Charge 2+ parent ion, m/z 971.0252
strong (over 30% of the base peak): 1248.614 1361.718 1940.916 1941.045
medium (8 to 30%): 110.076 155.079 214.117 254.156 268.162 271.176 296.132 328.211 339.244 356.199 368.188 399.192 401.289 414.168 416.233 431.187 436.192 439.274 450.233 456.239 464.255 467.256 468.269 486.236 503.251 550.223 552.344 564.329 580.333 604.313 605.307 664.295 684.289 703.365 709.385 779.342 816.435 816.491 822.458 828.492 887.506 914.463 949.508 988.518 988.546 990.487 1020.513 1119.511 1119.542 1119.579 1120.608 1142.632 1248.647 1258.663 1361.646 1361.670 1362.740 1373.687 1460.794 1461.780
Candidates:
- IPGVNVLEMTAIVTSPSGR (prob. 0.99)
Chemical formula: C84H145N23O27S
Calculated mass: 1940.0401 Da
Precursor error: -2.2 ppm
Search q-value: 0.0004
Protein match: Filamin-A (TcWFU_001143, A0ABR4QJZ7)
Residues: 2043-2061
Measured neutral mass: 1940.036 Da
Order not fixed by the main ion series: I1-G3, V4-N5, A11-I12, P16-R19
What each peak is: 268.162 [b3], 399.192 [y4-17], 416.233 [y4], 464.255 [b5-17], 486.236 [y5-17], 503.251 [y5], 604.313 [y6], 703.365 [y7], 822.458 [b8], 887.506 [y9], 988.546 [y10], 1119.579 [y11], 1248.614 [y12], 1361.718 [y13], 1460.794 [y14], 1941.045 [precursor]

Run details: Organism of origin: Taenia hydatigena. The study compares the proteomes of two parts of the larval cyst (Cysticercus tenuicollis) of the canine tapeworm Taenia hydatigena: the scolex (CS) and the cyst without the scolex (CWS). The cysts were collected from the mesentery of slaughtered sheep and profiled by label-free LC-MS/MS, with selected proteins validated by Western blotting. The digesting enzyme was trypsin. The instrument was TripleTOF 5600.